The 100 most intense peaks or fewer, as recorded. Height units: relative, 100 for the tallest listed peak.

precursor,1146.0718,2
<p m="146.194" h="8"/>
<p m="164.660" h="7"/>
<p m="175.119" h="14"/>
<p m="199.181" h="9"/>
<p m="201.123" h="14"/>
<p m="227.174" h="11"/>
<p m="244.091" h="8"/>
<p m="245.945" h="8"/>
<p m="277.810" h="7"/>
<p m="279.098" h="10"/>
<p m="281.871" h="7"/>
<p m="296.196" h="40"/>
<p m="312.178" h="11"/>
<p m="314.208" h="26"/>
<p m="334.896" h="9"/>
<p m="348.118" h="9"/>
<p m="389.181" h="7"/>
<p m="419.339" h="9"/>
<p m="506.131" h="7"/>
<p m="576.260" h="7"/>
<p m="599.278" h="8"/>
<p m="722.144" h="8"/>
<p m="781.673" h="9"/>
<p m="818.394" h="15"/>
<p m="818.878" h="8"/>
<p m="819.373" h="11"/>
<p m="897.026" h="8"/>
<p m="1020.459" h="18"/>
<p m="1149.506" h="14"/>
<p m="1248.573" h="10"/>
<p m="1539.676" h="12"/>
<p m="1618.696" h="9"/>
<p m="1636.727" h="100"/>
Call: ISLLLDPGSFVESDMFVEHR (99%)
Elemental formula: C103H159N25O32S | Calculated monoisotopic mass: 2290.1304 Da | Intensity explained: 70% | Protein match: Propionyl-CoA carboxylase beta chain, mitochondrial (PCCB, P05166) | Neutral mass: 2290.129 Da | Residues whose order the peaks leave open: I1-S2, L4-D6, G8-F10, S13-D14, M15-E18
Peak labels:
mz,ion
175.119,y1
199.181,LL-CO internal
201.123,b2
227.174,LL internal
296.196,b3-H2O
312.178,y2
314.208,b3
389.181,PGSF internal
818.394,y6
818.878,y14 2+
819.373,y14 2+ M+1
1020.459,y8
1149.506,y9
1248.573,y10
1539.676,y13
1636.727,y14

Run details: The specimen is from Homo sapiens. Conditions of this sample: material: cells; extract: streptavidin pull-down of biotinylated proteins. The proteins were cleaved with trypsin. The spectra were recorded on Q Exactive HF. Note that fragments of known charge are reported as if singly charged.